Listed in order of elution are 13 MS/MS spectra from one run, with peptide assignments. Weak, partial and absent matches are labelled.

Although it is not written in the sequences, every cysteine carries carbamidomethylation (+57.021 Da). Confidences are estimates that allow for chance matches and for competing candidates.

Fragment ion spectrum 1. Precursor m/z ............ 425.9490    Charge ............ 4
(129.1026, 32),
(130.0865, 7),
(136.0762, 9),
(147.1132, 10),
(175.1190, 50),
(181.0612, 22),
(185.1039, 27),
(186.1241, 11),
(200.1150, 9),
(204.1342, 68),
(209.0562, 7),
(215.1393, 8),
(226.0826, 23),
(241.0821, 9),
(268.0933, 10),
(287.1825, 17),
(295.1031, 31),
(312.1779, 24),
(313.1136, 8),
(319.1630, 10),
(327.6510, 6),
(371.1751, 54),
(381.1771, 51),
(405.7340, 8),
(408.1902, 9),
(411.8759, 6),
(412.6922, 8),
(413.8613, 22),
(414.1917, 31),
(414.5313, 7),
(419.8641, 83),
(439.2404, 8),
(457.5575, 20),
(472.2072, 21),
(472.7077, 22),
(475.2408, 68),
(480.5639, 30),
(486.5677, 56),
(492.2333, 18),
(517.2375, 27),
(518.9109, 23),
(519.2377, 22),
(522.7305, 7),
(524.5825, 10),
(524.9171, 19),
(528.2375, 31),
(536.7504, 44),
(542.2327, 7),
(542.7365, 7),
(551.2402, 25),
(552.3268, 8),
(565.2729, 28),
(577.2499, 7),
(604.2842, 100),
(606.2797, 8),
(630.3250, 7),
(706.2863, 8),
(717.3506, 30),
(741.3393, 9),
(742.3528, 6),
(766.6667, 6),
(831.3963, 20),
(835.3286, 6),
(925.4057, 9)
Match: ENSLRGTSDHEYHR
Probability: 99%
Matched intensity: 45%
Protein's organism: Homo sapiens
Stretches of unproven order: S8-D9
Peak assignments: {"y(1)": 175.1190, "y(2)": 312.1779, "y(3)": 475.2408, "y(4)": 604.2842, "y(5)": 741.3393, "y(5) 2+": 371.1751, "y(7) 2+": 472.2072, "y(8) 2+": 522.7305, "y(9) 2+": 551.2402, "y(10) 3+": 419.8641, "y(11) 3+": 457.5575, "y(12) 3+": 486.5677, "y(13) 3+": 524.5825, "y(9)-H2O 2+": 542.2327, "b(2)-H2O": 226.0826, "b(3)-H2O": 313.1136, "imm Y": 136.0762, "y(7) 2+ iso1": 472.7077, "y(13) 3+ iso1": 524.9171, "y(9)-H2O 2+ iso1": 542.7365}

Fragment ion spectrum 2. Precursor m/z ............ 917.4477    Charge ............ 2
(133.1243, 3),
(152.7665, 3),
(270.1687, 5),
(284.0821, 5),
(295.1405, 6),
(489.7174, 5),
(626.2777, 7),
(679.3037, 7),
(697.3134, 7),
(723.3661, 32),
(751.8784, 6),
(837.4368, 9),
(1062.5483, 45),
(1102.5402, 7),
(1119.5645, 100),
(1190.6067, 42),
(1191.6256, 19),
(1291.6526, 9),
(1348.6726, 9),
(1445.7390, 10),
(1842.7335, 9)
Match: ETTGPGTAGPQSNTTSSLK
Probability: 90%
Matched intensity: 82%
Protein's organism: Homo sapiens
Stretches of unproven order: E1-T3, P10-Q11, S12-K19
Peak assignments: {"y(8)": 837.4368, "y(10)": 1062.5483, "y(11)": 1119.5645, "y(12)": 1190.6067, "y(13)": 1291.6526, "y(14)": 1348.6726, "y(15)": 1445.7390, "y(15) 2+": 723.3661, "y(16) 2+": 751.8784, "y(11)-NH3": 1102.5402, "b(7)-H2O": 626.2777, "b(8)-H2O": 697.3134}

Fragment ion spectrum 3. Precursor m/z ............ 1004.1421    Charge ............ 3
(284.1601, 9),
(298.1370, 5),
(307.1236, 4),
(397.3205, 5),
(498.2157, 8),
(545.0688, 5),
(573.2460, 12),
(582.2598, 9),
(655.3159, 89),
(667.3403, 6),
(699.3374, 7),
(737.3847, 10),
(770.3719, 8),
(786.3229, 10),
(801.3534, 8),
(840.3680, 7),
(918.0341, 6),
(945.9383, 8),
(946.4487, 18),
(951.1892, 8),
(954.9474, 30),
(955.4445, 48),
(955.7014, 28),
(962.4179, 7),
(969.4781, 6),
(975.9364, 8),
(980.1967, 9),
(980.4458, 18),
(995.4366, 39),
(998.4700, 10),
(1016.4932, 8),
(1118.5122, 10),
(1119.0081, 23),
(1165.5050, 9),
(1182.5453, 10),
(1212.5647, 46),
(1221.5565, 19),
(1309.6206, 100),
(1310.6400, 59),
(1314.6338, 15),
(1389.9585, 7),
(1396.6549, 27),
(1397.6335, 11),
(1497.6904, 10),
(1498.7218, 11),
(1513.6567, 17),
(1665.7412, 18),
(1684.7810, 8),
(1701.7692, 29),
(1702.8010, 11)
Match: STLESEKPGSPEAAETSPPSNIIDHCEK
Probability: 90%
Matched intensity: 45%
Protein's organism: Homo sapiens
Stretches of unproven order: S1-E6, P8-S10, P11-E15, P19-I22, I23-D24, H25-K28
Peak assignments: {"y(4)": 573.2460, "y(6)": 801.3534, "y(10)": 1212.5647, "y(11)": 1309.6206, "y(11) 2+": 655.3159, "y(12)": 1396.6549, "y(13)": 1497.6904, "y(21) 2+": 1118.5122, "y(22) 2+": 1182.5453, "b(10)": 1016.4932, "b(17)": 1701.7692, "b(3)-H2O": 284.1601, "prec-NH3 3+": 998.4700, "PEA internal": 298.1370, "PEAAE internal": 498.2157, "y(21) 2+ iso1": 1119.0081}

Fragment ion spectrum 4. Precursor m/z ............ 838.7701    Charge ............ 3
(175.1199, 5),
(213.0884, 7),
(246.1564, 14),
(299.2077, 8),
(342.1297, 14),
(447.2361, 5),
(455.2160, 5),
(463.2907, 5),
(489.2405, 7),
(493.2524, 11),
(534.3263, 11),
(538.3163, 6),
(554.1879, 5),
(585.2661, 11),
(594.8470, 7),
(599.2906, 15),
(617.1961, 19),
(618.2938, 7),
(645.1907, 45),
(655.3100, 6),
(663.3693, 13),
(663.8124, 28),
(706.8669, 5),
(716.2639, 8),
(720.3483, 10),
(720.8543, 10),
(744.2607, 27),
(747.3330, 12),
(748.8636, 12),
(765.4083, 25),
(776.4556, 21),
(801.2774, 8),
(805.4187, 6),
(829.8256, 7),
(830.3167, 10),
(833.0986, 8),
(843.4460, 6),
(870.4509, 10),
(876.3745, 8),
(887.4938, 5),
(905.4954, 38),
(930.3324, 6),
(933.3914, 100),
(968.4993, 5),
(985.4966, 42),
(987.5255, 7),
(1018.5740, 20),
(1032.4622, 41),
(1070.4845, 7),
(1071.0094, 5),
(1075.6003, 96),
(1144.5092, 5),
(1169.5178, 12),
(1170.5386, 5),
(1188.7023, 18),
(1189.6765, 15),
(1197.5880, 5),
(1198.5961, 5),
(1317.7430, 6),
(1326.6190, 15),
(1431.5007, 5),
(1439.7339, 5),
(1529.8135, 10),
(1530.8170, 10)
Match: KAVKEEGQDPDEIGIELEATSKK
Probability: 99%
Matched intensity: 52%
Protein's organism: Homo sapiens
Stretches of unproven order: K1-V3, K4-D9, P10-D11, T20-K23
Peak assignments: {"y(4)": 463.2907, "y(5)": 534.3263, "y(6)": 663.3693, "y(7)": 776.4556, "y(8)": 905.4954, "y(9)": 1018.5740, "y(10)": 1075.6003, "y(11)": 1188.7023, "y(11) 2+": 594.8470, "y(12)": 1317.7430, "y(14)": 1529.8135, "y(14) 2+": 765.4083, "b(3)": 299.2077, "b(9)": 985.4966, "b(9) 2+": 493.2524, "b(11)": 1197.5880, "b(11) 2+": 599.2906, "b(12)": 1326.6190, "b(12) 2+": 663.8124, "b(13) 2+": 720.3483, "b(14) 2+": 748.8636, "b(15) 2+": 805.4187, "y(8)-H2O": 887.4938, "b(12)-NH3 2+": 655.3100, "prec-NH3 3+": 833.0986, "DP internal": 213.0884, "PDE internal": 342.1297, "PDEI internal": 455.2160, "b(13) 2+ iso1": 720.8543, "b(11) iso1": 1198.5961, "y(14) iso1": 1530.8170}

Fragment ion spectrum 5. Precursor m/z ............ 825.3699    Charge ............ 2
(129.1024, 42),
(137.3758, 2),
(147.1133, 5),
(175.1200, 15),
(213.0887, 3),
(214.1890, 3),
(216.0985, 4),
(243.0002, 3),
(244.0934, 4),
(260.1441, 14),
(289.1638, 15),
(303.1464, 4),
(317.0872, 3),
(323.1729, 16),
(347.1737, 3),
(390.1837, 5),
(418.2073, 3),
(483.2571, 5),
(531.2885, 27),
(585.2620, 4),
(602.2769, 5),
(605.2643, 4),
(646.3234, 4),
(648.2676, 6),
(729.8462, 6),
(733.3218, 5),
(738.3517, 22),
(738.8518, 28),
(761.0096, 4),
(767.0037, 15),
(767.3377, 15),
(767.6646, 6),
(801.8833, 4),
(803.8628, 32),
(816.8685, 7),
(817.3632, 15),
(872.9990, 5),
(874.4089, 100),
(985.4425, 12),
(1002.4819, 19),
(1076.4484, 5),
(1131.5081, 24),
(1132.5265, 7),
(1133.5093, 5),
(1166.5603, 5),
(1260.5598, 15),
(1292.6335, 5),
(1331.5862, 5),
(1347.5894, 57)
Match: (+43.01)-MKSEEQPMDLENR
Probability: 99%
Matched intensity: 61%
Protein's organism: Homo sapiens
Stretches of unproven order: P7-M8
Peak assignments: {"y(1)": 175.1200, "y(2)": 289.1638, "y(3)": 418.2073, "y(4)": 531.2885, "y(5)": 646.3234, "y(7)": 874.4089, "y(8)": 1002.4819, "y(9)": 1131.5081, "y(10)": 1260.5598, "y(11)": 1347.5894, "y(12) 2+": 738.3517, "b(2)": 303.1464, "b(3)": 390.1837, "b(5)": 648.2676, "y(8)-NH3": 985.4425, "y(12)-NH3 2+": 729.8462, "prec-NH3 2+": 816.8685, "EN-CO internal": 216.0985, "EN internal": 244.0934, "y(12) 2+ iso1": 738.8518}

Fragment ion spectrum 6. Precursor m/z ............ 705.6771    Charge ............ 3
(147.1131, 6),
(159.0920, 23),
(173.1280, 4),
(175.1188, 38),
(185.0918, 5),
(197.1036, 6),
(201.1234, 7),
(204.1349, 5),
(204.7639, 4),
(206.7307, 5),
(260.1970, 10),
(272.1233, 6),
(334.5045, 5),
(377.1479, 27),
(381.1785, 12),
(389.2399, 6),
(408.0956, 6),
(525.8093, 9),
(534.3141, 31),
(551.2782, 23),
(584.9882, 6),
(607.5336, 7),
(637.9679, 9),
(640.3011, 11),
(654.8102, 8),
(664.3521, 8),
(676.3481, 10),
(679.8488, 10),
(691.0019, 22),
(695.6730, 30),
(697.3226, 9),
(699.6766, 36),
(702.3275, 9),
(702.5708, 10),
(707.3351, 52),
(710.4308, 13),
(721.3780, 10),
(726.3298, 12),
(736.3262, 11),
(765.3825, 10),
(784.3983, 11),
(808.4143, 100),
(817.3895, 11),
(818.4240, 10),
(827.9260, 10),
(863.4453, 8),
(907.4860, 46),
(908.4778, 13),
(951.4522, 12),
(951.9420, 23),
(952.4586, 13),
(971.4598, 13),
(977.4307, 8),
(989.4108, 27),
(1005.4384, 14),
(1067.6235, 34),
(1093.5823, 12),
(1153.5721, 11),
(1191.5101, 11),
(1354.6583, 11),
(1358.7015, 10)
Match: GRSSCGRNFWVSGLSSTTR
Probability: 99%
Matched intensity: 43%
Protein's organism: Homo sapiens
Stretches of unproven order: G1-R2, S3-C5, G6-R7, N8-F9, S15-T18
Peak assignments: {"y(1)": 175.1188, "y(5)": 551.2782, "y(6)": 664.3521, "y(7)": 721.3780, "y(8)": 808.4143, "y(9)": 907.4860, "y(10)": 1093.5823, "y(12)": 1354.6583, "y(14) 2+": 784.3983, "y(17) 2+": 951.4522, "b(7) 2+": 381.1785, "b(13) 2+": 726.3298, "b(2)-NH3": 197.1036, "b(9)-NH3": 1005.4384, "b(10)-NH3": 1191.5101, "b(15)-H2O 2+": 817.3895, "prec-H2O 3+": 699.6766, "LS-CO internal": 173.1280, "LS internal": 201.1234, "imm W": 159.0920}

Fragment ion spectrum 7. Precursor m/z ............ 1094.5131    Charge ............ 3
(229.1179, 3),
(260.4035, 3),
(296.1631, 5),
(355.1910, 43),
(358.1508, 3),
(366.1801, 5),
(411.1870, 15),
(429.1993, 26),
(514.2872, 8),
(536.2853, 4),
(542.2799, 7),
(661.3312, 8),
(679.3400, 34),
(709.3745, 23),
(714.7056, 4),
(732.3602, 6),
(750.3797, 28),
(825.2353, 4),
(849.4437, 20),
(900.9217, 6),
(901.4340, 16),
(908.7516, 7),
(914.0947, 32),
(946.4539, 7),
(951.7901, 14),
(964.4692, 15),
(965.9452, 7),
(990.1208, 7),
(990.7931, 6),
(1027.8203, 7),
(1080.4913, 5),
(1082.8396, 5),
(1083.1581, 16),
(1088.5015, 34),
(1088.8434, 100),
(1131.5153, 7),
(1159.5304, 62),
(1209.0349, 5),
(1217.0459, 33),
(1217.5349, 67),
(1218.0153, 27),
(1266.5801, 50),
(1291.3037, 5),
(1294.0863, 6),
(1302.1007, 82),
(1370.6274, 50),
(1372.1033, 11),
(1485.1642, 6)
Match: EALDIHAVDGTTEESSSLQASTTNDSGYRAR
Probability: 90%
Matched intensity: 73%
Protein's organism: Homo sapiens
Stretches of unproven order: E1-A2, G10-T11, T12-E14, S15-D25, S26-R31
Peak assignments: {"y(6)": 709.3745, "y(6) 2+": 355.1910, "y(17) 2+": 900.9217, "y(20) 2+": 1080.4913, "y(22) 2+": 1159.5304, "y(23) 2+": 1217.0459, "y(24) 2+": 1266.5801, "y(25) 2+": 1302.1007, "y(26) 2+": 1370.6274, "y(28) 3+": 990.1208, "y(29) 3+": 1027.8203, "b(4)": 429.1993, "b(5)": 542.2799, "b(6)": 679.3400, "b(7)": 750.3797, "b(8)": 849.4437, "b(9)": 964.4692, "b(3)-H2O": 296.1631, "b(4)-H2O": 411.1870, "b(6)-H2O": 661.3312, "b(7)-H2O": 732.3602, "b(9)-H2O": 946.4539, "a(5)": 514.2872, "prec-H2O 3+": 1088.5015, "prec-NH3 3+": 1088.8434, "LD internal": 229.1179, "DIH internal": 366.1801}

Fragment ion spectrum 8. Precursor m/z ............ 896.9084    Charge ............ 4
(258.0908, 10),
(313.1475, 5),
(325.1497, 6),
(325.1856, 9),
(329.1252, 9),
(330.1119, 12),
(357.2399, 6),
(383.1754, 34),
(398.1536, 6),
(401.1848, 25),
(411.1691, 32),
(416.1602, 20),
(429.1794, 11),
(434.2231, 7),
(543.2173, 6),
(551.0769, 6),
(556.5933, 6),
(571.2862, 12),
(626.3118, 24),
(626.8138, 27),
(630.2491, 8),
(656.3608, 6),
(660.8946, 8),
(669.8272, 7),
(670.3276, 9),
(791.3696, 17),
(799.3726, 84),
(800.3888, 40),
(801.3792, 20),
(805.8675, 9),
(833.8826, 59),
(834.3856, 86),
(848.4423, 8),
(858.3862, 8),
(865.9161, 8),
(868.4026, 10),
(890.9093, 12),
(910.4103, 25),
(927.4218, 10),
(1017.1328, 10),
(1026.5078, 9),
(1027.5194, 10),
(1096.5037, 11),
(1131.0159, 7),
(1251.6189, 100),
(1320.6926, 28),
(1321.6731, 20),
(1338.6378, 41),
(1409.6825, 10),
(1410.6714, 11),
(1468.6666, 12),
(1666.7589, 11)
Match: (+42.01)-QMSVNSSIMGMQGPNLSNPCASPQVQPMHSEAK
Probability: 90%
Matched intensity: 61%
Protein's organism: Homo sapiens
Stretches of unproven order: Q1-G13, P14-S17, P19-C20, P23-Q24, P27-M28, S30-K33
Peak assignments: {"y(4)": 434.2231, "y(5)": 571.2862, "y(7)": 799.3726, "y(8)": 927.4218, "y(9)": 1026.5078, "y(11)": 1251.6189, "y(11) 2+": 626.3118, "y(12)": 1338.6378, "y(12) 2+": 669.8272, "y(13)": 1409.6825, "y(15)": 1666.7589, "y(15) 2+": 833.8826, "y(16) 2+": 890.9093, "y(20) 2+": 1096.5037, "y(8)-NH3": 910.4103, "PC internal": 258.0908, "SPQ internal": 313.1475, "PNL internal": 325.1856, "PCA internal": 329.1252, "PCAS internal": 416.1602, "y(11) 2+ iso1": 626.8138, "y(12) 2+ iso1": 670.3276, "y(15) 2+ iso1": 834.3856, "y(9) iso1": 1027.5194}

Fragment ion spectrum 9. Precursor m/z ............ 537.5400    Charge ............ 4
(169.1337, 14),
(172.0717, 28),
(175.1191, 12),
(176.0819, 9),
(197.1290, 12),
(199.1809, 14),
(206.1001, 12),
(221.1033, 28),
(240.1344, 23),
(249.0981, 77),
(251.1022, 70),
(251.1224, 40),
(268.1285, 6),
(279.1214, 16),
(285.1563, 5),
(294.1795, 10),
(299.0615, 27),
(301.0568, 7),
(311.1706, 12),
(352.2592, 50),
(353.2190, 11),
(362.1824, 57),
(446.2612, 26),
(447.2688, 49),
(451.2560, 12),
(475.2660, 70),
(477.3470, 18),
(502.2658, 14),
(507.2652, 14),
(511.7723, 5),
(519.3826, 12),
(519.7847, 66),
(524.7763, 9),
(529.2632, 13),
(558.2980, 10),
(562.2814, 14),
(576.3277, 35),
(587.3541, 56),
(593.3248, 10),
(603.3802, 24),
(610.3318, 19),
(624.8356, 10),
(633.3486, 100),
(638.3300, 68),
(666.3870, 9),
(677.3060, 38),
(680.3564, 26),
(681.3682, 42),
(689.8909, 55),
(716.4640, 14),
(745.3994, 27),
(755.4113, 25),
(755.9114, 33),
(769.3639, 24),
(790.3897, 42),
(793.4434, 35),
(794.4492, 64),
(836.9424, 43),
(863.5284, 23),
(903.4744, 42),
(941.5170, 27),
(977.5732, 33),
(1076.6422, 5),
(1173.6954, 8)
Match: (-17.03)-QHLIYMLNLHRPTCIVR
Probability: 99%
Matched intensity: 47%
Protein's organism: Homo sapiens
Stretches of unproven order: Q1-H2, P12-V16
Peak assignments: {"y(1)": 175.1191, "y(6)": 745.3994, "y(7) 2+": 451.2560, "y(8) 2+": 519.7847, "y(9) 2+": 576.3277, "y(10) 2+": 633.3486, "y(11) 2+": 689.8909, "y(12) 2+": 755.4113, "y(13) 2+": 836.9424, "y(13) 3+": 558.2980, "b(2)": 249.0981, "b(3)": 362.1824, "b(4)": 475.2660, "b(5)": 638.3300, "b(6)": 769.3639, "y(10)-NH3 2+": 624.8356, "y(15)-NH3 2+": 941.5170, "a(2)": 221.1033, "a(4)": 447.2688, "a(5)": 610.3318, "y(12) 2+ iso1": 755.9114}

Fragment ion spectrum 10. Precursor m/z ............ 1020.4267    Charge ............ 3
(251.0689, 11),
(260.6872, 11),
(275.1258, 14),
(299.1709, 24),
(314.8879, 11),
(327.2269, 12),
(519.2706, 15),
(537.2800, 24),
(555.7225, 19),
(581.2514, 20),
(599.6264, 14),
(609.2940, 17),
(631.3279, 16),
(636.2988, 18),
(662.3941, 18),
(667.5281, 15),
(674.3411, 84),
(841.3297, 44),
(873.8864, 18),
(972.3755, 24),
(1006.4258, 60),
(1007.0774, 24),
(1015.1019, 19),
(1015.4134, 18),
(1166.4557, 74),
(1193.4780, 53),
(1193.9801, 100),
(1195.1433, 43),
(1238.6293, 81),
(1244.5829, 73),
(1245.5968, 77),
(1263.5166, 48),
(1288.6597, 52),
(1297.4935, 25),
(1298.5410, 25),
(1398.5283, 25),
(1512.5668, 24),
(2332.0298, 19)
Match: (+43.01)-AALTHHPAAMSNGNMNTMGHMMEMMGSR
Probability: 90%
Matched intensity: 49%
Protein's organism: Homo sapiens
Stretches of unproven order: A1-L3, T4-H5, P7-N12, G13-M15, G19-H20, M22-E23, M24-R28
Peak assignments: {"y(5)": 581.2514, "y(7)": 841.3297, "y(8)": 972.3755, "y(10)": 1166.4557, "y(11)": 1297.4935, "y(12)": 1398.5283, "y(13)": 1512.5668, "y(22) 2+": 1193.4780, "b(3)": 299.1709, "b(5)": 537.2800, "b(6)": 674.3411, "b(12)": 1245.5968, "b(5)-H2O": 519.2706, "HH internal": 275.1258, "y(22) 2+ iso1": 1193.9801}

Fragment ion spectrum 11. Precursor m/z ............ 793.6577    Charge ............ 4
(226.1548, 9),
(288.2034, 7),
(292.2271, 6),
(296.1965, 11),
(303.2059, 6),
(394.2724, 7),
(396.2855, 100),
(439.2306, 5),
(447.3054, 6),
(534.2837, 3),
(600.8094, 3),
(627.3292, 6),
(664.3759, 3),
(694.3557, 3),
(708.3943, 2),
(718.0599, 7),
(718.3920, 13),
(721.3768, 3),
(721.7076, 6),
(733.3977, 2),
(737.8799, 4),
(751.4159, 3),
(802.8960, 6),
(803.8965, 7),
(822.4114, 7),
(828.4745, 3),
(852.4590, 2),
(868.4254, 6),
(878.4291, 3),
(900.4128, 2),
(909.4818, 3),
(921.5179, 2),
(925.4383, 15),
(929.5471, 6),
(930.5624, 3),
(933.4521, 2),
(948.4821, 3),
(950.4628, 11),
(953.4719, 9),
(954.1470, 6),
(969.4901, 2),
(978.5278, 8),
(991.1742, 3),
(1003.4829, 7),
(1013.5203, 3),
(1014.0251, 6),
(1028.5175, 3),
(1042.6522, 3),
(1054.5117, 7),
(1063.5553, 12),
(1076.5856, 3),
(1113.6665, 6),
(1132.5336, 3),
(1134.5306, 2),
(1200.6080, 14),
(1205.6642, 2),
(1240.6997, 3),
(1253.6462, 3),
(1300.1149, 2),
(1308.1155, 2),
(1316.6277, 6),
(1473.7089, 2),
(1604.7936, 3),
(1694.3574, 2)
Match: LSIPKPNLNSTGVNMMSSVHLQQNNYGVK as its M+1 isotope
Probability: 90%
Matched intensity: 33%
Protein's organism: Homo sapiens
Stretches of unproven order: L1-K5, P6-T11, G12-V13, M16-V19, N24-Y26, G27-K29
Peak assignments: {"y(3)": 303.2059, "y(6)": 694.3557, "y(7)": 822.4114, "y(8)": 950.4628, "y(9)": 1063.5553, "y(10)": 1200.6080, "y(10) 2+": 600.8094, "y(14)": 1604.7936, "y(14) 2+": 802.8960, "y(15) 2+": 868.4254, "y(16) 2+": 925.4383, "y(18) 2+": 1003.4829, "y(24) 2+": 1316.6277, "b(14) 2+": 718.3920, "y(8)-NH3": 933.4521, "y(24)-NH3 2+": 1308.1155, "b(3)-H2O": 296.1965, "b(12)-NH3": 1205.6642, "PNLN internal": 439.2306, "PKPNLN internal": 664.3759}

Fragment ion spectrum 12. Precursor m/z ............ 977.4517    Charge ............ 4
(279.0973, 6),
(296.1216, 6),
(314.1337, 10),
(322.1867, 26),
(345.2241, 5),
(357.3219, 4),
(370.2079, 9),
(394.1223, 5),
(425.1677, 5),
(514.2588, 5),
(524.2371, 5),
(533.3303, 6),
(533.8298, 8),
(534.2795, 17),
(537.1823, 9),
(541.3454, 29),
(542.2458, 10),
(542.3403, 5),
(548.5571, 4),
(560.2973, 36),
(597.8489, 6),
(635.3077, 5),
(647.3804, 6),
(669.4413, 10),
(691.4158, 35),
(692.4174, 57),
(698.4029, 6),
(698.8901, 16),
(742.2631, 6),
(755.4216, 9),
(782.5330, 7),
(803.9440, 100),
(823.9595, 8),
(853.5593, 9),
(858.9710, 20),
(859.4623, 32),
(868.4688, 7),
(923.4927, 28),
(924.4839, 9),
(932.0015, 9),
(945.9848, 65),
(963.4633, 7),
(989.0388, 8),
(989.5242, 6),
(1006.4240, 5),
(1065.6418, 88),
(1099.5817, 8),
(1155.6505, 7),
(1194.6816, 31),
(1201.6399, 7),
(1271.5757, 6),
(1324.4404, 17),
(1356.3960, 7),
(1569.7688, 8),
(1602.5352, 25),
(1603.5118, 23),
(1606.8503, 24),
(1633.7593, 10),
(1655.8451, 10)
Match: YDEEGGGEEDQDYDLSQLQQPDTVEPDAIKPVGIR as its M+1 isotope
Probability: 70%
Next best: YDEEGGGEEDQDYDLSQLQQ(+0.98)PDTVEPDAIKPVGIR [15%]; anything else [15%]
Either deamidation, or the instrument picked a heavier isotope.
Protein's organism: Homo sapiens
Peak assignments (best match): {"y(3)": 345.2241, "y(5)": 541.3454, "y(6)": 669.4413, "y(8)": 853.5593, "y(10)": 1065.6418, "y(11)": 1194.6816, "y(11) 2+": 597.8489, "y(12) 2+": 647.3804, "y(14) 2+": 755.4216, "y(15) 2+": 803.9440, "y(17) 2+": 932.0015, "b(2)": 279.0973, "b(4)": 537.1823, "b(12)": 1324.4404, "b(14)": 1602.5352, "y(16)-H2O 2+": 858.9710, "y(16)-NH3 2+": 859.4623, "y(17)-NH3 2+": 923.4927, "y(22)-NH3 2+": 1201.6399, "PDT-H2O internal": 296.1216, "PDT internal": 314.1337, "QLQ internal": 370.2079, "DYD internal": 394.1223, "PDTVE internal": 542.2458}

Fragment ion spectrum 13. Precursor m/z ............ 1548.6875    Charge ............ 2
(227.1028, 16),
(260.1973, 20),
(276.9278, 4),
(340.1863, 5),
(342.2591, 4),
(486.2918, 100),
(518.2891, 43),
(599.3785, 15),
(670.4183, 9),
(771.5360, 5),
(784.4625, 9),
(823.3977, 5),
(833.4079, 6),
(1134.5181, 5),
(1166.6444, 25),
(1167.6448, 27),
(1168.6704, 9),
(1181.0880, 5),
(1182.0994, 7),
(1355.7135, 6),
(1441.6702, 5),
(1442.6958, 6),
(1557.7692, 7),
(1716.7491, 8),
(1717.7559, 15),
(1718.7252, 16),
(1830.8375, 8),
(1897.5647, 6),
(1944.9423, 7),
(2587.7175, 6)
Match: SFEGGVNDSTCLLCDDCPGDINALPELK
Probability: 90%
Matched intensity: 61%
Protein's organism: Homo sapiens
Stretches of unproven order: S1-L13, C14-C17, P18-I21, P25-E26, L27-K28
Peak assignments: {"y(2)": 260.1973, "y(4)": 486.2918, "y(5)": 599.3785, "y(6)": 670.4183, "y(7)": 784.4625, "y(11)": 1166.6444, "y(15)": 1716.7491, "PE internal": 227.1028, "LPE internal": 340.1863, "y(11) iso1": 1167.6448, "y(15) iso1": 1717.7559}

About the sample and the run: Origin (species): Homo sapiens. Sample conditions: strain: U2OS; treatment: hydroxyurea; time: 24 h; extract: His10-SUMO-2 conjugate purification (denaturing). Protein digestion was performed with trypsin. Fragmentation type: HCD.